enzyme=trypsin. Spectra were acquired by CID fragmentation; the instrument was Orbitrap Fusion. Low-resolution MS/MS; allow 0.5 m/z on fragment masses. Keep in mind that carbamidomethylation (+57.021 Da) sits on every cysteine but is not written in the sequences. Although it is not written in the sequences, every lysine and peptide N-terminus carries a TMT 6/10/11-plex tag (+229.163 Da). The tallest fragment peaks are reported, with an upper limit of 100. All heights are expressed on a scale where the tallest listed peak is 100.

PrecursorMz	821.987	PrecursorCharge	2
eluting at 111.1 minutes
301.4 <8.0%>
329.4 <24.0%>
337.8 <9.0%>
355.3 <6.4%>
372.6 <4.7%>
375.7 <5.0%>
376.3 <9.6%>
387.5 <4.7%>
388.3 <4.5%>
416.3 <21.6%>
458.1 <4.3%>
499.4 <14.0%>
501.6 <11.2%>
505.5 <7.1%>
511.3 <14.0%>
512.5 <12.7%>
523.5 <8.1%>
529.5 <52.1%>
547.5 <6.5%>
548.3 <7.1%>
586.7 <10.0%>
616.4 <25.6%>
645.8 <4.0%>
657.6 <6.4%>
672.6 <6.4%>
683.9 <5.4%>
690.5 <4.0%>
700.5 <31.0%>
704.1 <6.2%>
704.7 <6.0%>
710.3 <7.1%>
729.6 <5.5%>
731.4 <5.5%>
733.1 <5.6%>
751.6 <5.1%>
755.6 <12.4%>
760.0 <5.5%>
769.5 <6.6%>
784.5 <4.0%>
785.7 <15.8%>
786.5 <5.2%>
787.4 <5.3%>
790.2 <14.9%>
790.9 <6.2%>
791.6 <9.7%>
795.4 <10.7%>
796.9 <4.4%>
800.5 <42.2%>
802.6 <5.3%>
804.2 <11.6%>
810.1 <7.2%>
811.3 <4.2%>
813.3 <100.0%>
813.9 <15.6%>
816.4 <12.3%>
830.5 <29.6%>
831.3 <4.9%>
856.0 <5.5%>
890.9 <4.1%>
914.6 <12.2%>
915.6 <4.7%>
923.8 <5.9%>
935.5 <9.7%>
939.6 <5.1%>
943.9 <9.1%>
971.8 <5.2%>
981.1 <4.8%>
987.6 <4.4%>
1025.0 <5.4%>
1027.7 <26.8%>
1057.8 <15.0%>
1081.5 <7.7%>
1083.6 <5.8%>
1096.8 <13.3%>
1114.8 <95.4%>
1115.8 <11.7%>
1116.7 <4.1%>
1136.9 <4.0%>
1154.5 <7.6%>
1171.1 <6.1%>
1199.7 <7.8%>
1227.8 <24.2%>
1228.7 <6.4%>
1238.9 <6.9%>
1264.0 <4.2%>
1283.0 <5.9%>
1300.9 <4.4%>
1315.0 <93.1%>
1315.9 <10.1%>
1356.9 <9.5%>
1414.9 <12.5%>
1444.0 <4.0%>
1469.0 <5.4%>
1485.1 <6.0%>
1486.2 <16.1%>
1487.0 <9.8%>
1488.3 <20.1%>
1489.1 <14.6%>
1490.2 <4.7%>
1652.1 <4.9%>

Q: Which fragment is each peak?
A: a1 301.4, b1 329.4, a2 388.3, b2 416.3, a3 501.6, b3-H2O or y5-H2O 511.3, y5 or b3 529.5, b4 586.7, y6 616.4, a5 672.6, b5 700.5, y7 729.6, a6 785.7, b6-H2O 795.4, precursor-H2O^2 813.3, y8 830.5, y8 M+1 831.3, b7 914.6, b7 M+1 915.6, y9 943.9, b8 1027.7, y10 1057.8, b9-H2O or y11-H2O 1096.8, y11 or b9 1114.8, y12 1227.8, y12 M+1 1228.7, b11 1283.0, y13 1315.0, y13 M+1 1315.9, b13 1469.0

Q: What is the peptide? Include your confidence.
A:
1. VSIGNITLSPAVSR: 99%

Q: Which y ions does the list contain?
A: y6, y7, y8, y9, y10, y12 and y13.